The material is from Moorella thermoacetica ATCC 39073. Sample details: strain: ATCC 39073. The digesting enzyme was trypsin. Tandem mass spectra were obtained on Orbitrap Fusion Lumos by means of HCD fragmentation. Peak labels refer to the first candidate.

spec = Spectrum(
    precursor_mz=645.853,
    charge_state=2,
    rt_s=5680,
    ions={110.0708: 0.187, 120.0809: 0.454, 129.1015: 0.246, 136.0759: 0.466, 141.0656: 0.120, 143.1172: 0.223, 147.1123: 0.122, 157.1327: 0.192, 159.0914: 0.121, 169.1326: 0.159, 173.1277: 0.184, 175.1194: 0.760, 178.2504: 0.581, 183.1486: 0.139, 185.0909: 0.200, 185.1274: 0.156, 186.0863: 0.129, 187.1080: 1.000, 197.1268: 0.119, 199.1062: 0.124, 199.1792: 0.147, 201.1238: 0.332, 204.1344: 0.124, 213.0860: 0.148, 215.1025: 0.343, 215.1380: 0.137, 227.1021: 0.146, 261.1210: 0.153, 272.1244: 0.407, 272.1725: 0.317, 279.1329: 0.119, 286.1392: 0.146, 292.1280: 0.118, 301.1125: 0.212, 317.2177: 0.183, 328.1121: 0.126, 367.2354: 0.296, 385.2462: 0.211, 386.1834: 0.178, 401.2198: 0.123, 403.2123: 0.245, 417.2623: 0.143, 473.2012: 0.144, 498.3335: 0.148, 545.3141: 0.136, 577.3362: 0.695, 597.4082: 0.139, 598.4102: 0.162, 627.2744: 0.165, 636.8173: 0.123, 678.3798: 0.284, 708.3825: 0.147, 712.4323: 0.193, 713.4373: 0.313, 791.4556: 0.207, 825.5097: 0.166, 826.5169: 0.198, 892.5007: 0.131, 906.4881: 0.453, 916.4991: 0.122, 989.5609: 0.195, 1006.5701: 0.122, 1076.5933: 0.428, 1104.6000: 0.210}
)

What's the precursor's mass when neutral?
Using (m/z − 1.00728) × 2, the mass is 1289.691 Da.

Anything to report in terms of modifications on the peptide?
No, none to report.

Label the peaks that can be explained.
147.1123 is y1, 204.1344 is y2, 317.2177 is y3, 577.3362 is y5, 678.3798 is y6, 791.4556 is y7, 906.4881 is y8, 1076.5933 is y10, 215.1025 is b2, 272.1244 is b3, 129.1015 is y1-H2O, 187.1080 is a2, 286.1392 is int GLD, 136.0759 is imm(Y)

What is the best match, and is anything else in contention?
DVGLDLTPYLGK
How sure: confident